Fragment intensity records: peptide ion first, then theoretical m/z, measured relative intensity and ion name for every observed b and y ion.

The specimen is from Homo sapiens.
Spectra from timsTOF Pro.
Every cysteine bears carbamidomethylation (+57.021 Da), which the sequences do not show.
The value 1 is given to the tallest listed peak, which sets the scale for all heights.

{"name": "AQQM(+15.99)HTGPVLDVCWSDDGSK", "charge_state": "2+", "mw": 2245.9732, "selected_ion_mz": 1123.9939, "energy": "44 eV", "moz": [291.166,406.193,475.197,521.220,608.252,612.256,713.304,770.325,794.332,867.378,954.362,966.446,1079.530,1168.458,1281.542,1477.663], "int": [0.67,0.52,0.78,0.76,0.47,0.92,0.61,0.66,0.77,0.46,0.48,0.25,0.72,1.00,0.66,0.67], "annotation": ["y3+","y4+","b4+","y5+","y6+","b5+","b6+","b7+","y7+","b8+","y8+","b9+","b10+","y10+","y11+","y13+"]}

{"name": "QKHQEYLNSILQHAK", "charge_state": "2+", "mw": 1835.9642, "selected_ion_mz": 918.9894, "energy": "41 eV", "moz": [355.209,394.220,483.267,522.278,596.352,651.321,709.436,814.384,910.510,927.468,1023.595], "int": [1.00,0.87,0.69,0.90,0.87,0.97,0.77,0.94,0.97,0.82,0.76], "annotation": ["y3+","b3+","y4+","b4+","y5+","b5+","y6+","b6+","y8+","b7+","y9+"]}

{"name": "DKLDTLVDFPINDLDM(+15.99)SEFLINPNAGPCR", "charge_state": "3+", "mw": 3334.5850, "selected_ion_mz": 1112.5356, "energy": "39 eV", "moz": [432.202,472.240,489.224,560.261,573.288,629.340,629.822,674.304,686.361,686.372,694.343,737.859,771.357,785.440,868.890,885.400,900.467,931.448,974.964,998.484,1039.485,1039.967,1047.536,1111.568,1113.020,1145.036,1169.562,1218.570,1226.104,1257.672,1283.125,1388.673,1424.192], "int": [0.68,0.09,0.47,0.62,0.43,0.26,0.58,0.19,0.49,0.24,0.45,0.28,1.00,0.57,0.61,0.68,0.74,0.44,0.48,0.20,0.76,0.44,0.33,0.42,0.68,0.19,0.38,0.13,0.63,0.26,0.55,0.24,0.23], "annotation": ["y3+","b4+","y4+","y5+","b5+","b11++","y11++","y6+","b12++","b6+","y12++","y13++","y7+","b7+","y15++","y8+","b8+","b16++","b17++","y9+","b18++","y18++","b9+","y10+","b19++","y20++","b20++","y21++","b21++","b11+","b22++","b24++","b25++"]}

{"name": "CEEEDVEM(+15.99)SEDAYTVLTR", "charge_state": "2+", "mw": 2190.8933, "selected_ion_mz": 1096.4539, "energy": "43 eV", "moz": [290.081,389.251,419.123,488.319,548.166,589.367,663.193,752.430,762.261,823.467,891.304,938.494,1038.339,1067.537,1154.569,1301.604,1430.647,1440.478], "int": [0.20,1.00,0.09,0.62,0.36,0.64,0.35,0.25,0.87,0.26,0.31,0.39,0.20,0.35,0.51,0.07,0.31,0.18], "annotation": ["b2+","y3+","b3+","y4+","b4+","y5+","b5+","y6+","b6+","y7+","b7+","y8+","b8+","y9+","y10+","y11+","y12+","b12+"]}

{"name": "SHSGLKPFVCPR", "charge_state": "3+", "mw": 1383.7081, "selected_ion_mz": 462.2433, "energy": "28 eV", "moz": [225.098,272.172,312.130,369.152,388.200,432.202,452.247,482.236,531.271,557.279,580.816,610.331,678.339,775.392,903.487], "int": [0.27,0.38,0.18,0.51,0.27,0.50,0.44,0.09,0.93,0.08,0.20,0.22,0.28,1.00,0.14], "annotation": ["b2+","y2+","b3+","b4+","y6++","y3+","y7++","b5+","y4+","b10++","y10++","b6+","y5+","y6+","y7+"]}